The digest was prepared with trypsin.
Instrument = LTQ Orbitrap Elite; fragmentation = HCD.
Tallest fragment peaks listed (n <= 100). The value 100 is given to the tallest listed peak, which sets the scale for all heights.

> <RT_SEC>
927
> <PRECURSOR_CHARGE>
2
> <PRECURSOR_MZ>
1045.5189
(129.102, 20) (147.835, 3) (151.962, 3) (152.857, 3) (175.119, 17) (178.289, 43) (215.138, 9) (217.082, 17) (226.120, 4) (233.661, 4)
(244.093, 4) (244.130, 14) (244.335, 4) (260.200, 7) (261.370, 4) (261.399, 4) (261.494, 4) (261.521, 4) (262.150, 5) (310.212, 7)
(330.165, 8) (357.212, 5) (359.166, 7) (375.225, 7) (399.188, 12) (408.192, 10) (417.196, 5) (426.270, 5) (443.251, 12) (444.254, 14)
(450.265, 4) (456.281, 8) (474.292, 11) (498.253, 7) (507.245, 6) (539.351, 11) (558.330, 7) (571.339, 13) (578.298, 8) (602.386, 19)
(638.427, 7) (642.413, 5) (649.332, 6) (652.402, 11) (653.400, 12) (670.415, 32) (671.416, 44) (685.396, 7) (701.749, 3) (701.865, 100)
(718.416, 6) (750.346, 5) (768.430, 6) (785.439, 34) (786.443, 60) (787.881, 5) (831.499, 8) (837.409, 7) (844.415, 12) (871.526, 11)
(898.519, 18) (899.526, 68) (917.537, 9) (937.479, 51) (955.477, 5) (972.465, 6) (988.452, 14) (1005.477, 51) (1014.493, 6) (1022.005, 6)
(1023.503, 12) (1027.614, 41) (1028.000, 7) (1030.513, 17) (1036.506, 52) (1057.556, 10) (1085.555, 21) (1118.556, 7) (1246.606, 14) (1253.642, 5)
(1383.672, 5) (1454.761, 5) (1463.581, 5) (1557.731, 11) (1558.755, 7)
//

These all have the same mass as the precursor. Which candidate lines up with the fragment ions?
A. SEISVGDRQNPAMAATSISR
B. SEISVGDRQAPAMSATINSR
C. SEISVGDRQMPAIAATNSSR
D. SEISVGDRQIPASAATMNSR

D; SEISVGDRQIPASAATMNSR.

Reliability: 0.99
Ion assignments:
175.119	y1
217.082	b2
244.130	SVG internal
262.150	y2
330.165	b3
357.212	ISVG internal
359.166	y3-NH3
399.188	b4-H2O
417.196	b4
498.253	b5-H2O
701.865	y13++
750.346	y7
787.881	y15++
837.409	y16++
844.415	b8
937.479	y18++
972.465	b9
988.452	y10-NH3
1005.477	y10
1036.506	precursor-H2O++
1057.556	a10
1085.555	b10
1118.556	y11
1246.606	y12
1253.642	b12
1557.731	y15-NH3